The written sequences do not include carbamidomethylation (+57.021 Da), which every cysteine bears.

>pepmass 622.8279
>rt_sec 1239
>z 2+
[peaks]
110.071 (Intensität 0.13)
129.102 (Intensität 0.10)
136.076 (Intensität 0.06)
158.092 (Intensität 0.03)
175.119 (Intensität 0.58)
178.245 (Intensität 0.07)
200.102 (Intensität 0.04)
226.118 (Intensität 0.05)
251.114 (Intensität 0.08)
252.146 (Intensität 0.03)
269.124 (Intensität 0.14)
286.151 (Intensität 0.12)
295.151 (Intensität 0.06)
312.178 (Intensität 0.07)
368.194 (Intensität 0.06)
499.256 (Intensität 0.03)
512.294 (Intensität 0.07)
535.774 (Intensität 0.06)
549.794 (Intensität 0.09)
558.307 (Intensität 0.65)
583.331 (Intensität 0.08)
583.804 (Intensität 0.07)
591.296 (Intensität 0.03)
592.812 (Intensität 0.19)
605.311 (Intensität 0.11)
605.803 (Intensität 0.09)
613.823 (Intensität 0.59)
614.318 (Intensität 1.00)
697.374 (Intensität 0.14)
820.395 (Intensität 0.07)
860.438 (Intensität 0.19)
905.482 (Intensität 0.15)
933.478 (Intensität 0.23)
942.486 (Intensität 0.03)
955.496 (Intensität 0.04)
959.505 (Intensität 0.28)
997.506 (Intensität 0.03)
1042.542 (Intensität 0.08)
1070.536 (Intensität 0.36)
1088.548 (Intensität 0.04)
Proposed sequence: ERVYNASIHR
ID confidence: almost certain, 99%
Calculated monoisotopic mass: 1243.6422 Da
Error: -0.7 ppm
Measured neutral mass: 1243.641 Da
Peak annotations: 175.119 is y1, 312.178 is y2, 512.294 is y4, 583.331 is y5, 697.374 is y6, 860.438 is y7, 959.505 is y8, 558.307 is y9++, 286.151 is b2, 820.395 is b7, 933.478 is b8, 1070.536 is b9, 535.774 is b9++, 158.092 is y1-NH3, 295.151 is y2-NH3, 942.486 is y8-NH3, 549.794 is y9-NH3++, 269.124 is b2-NH3, 368.194 is b3-NH3, 905.482 is a8, 1042.542 is a9, 613.823 is precursor-H2O++, 614.318 is precursor-NH3++, 110.071 is imm(H), 136.076 is imm(Y)

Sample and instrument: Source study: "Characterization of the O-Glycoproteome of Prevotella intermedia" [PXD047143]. The material is from Prevotella intermedia ATCC 25611 = DSM 20706. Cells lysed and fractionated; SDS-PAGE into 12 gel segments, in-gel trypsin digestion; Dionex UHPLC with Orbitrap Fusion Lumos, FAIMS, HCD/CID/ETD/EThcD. Recorded for this sample: strain: ATCC 25611. enzyme=trypsin. Spectra were acquired on Orbitrap Fusion Lumos.